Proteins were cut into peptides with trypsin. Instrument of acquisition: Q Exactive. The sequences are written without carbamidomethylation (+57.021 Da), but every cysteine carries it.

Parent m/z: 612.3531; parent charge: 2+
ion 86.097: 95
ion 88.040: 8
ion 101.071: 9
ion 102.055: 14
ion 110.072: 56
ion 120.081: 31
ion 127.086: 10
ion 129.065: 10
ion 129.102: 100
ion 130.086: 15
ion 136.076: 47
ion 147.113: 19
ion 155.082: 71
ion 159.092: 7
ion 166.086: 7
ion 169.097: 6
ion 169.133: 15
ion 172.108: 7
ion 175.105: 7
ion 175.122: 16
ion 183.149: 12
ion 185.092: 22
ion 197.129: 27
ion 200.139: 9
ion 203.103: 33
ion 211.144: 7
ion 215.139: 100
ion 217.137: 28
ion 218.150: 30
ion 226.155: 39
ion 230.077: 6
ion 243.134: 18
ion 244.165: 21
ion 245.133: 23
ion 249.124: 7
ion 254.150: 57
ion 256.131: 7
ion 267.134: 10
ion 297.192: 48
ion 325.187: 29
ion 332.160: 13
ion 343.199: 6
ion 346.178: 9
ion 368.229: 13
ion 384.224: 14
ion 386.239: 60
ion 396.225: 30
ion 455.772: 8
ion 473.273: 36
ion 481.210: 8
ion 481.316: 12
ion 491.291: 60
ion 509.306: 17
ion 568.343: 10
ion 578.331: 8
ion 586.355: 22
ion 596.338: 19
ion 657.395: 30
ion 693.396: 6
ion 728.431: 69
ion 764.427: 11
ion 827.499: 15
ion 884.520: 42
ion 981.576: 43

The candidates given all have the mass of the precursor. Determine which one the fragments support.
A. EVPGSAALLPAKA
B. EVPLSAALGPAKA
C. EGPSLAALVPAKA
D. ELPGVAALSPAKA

ELPGVAALSPAKA, candidate D.

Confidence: 0.99
Peak labels:
mz,ion
215.139,a2
86.097,imm. L/I
728.431,y8
491.291,y11(2+)
386.239,y4
254.150,int. PGV
297.192,int. PAK
981.576,y11
884.520,y10
473.273,y5
218.150,y2
396.225,int. PGVAA
657.395,y7
325.187,int. PGVA
586.355,y6
243.134,b2
509.306,int. PGVAAL
827.499,y9
384.224,int. SPAK
102.055,a1
368.229,y4-H2O
568.343,y6-H2O
200.139,y2-H2O
256.131,int. SPA
343.199,int. AALS